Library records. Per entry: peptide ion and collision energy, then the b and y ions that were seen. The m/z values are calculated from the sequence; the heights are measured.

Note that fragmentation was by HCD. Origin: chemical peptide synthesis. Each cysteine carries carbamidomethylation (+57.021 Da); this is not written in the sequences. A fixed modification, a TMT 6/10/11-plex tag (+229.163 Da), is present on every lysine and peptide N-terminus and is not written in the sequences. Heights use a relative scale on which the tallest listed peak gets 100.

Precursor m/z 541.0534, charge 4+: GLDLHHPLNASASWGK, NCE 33
310.192, 4 = y3^2+
353.708, 2 = y4^2+
376.276, 15 = y1
383.226, 2 = b5^2+
400.276, 1 = b2
409.566, 5 = b9^3+
433.297, 100 = y2
451.756, 12 = b6^2+
462.256, 2 = b11^3+
500.282, 3 = b7^2+
515.303, 12 = b3
556.824, 8 = b8^2+
613.846, 14 = b9^2+
619.377, 16 = y3
628.387, 4 = b4
649.364, 12 = b10^2+
692.880, 4 = b11^2+
706.409, 7 = y4
728.399, 5 = b12^2+
765.446, 12 = b5
771.915, 5 = b13^2+
777.446, 1 = y5
902.505, 9 = b6

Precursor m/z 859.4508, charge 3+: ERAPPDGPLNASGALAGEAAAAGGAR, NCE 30
175.119, 2 = y1
359.213, 1 = b1
360.199, 2 = y4
431.236, 3 = y5
448.245, 100 = b6^2+
476.756, 2 = b7^2+
502.273, 3 = y6
507.770, 1 = y12^2+
515.314, 1 = b2
525.282, 4 = b8^2+
573.310, 6 = y7
581.825, 8 = b9^2+
586.351, 3 = b3
638.846, 17 = b10^2+
644.347, 8 = y8
674.365, 17 = b11^2+
717.881, 13 = b12^2+
746.391, 11 = b13^2+
773.390, 6 = y9
781.910, 30 = b14^2+
830.411, 33 = y10
838.452, 37 = b15^2+
841.434, 5 = y20^2+
873.970, 26 = b16^2+
895.484, 15 = b6
901.449, 30 = y11
902.481, 12 = b17^2+
952.505, 2 = b7
967.003, 7 = b18^2+
996.001, 6 = y23^2+
1002.521, 4 = b19^2+
1014.533, 13 = y12
1038.040, 4 = b20^2+
1073.558, 3 = b21^2+
1085.570, 6 = y13
1109.077, 3 = b22^2+
1109.570, 4 = y25^2+
1142.591, 14 = y14
1162.642, 2 = b9
1201.617, 3 = b25^2+
1229.623, 14 = y15
1276.685, 2 = b10
1300.660, 5 = y16
1347.722, 1 = b11
1414.703, 4 = y17
1562.812, 2 = b14
1681.862, 19 = y20

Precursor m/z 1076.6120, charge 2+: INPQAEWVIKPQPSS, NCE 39
193.082, 5 = y2
290.135, 43 = y3
343.254, 69 = b1
418.193, 2 = y4
457.297, 100 = b2
515.246, 10 = y5
554.350, 7 = b3
682.409, 25 = b4
753.446, 21 = b5
819.493, 39 = b10^2+
868.019, 2 = b11^2+
872.504, 32 = y6
882.488, 47 = b6
932.048, 12 = b12^2+
985.588, 9 = y7
1068.568, 33 = b7
1084.656, 6 = y8
1167.636, 31 = b8
1270.736, 4 = y9
1280.720, 16 = b9
1399.778, 2 = y10
1637.978, 1 = b10
1695.927, 1 = y13

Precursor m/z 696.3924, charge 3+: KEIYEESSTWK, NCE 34
281.681, 4 = y2^2+
294.218, 9 = b1^2+
332.205, 2 = y3^2+
358.739, 100 = b2^2+
376.276, 76 = y1
415.281, 64 = b3^2+
496.813, 48 = b4^2+
561.334, 89 = b5^2+
562.355, 79 = y2
587.428, 8 = b1
625.855, 83 = b6^2+
663.403, 35 = y3
669.371, 46 = b7^2+
712.887, 23 = b8^2+
716.471, 12 = b2
750.435, 38 = y4
763.411, 15 = b9^2+
829.555, 10 = b3
837.467, 42 = y5
856.451, 5 = b10^2+
966.509, 85 = y6
992.618, 5 = b4
1095.552, 12 = y7
1121.661, 6 = b5
1250.703, 5 = b6
1258.615, 10 = y8
1371.699, 2 = y9